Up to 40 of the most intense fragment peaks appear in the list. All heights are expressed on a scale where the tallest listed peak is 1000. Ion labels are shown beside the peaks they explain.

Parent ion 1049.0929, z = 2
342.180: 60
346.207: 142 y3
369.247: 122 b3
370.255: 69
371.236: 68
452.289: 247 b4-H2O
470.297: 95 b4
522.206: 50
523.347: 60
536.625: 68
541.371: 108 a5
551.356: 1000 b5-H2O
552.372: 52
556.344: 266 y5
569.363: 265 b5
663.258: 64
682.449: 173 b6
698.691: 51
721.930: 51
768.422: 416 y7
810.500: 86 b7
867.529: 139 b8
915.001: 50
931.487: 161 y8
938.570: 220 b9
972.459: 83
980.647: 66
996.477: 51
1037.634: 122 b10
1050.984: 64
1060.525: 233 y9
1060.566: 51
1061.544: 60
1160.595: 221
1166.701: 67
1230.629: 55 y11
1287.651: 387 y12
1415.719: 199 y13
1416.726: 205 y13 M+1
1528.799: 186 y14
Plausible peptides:
  [+57.0215]-VLVTVIQGAVEYPDPIAQK (confidence 40%)
  anything else (confidence 60%)
Precursor neutral mass: 2096.171 Da

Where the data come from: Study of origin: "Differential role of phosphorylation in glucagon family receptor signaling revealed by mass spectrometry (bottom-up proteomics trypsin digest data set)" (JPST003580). Sample source (organism): Homo sapiens. The sample: strain: FreeStyle 293-F; material: cells; treatment: vehicle (DMSO); time: 10 min. The peptides result from digestion with trypsin.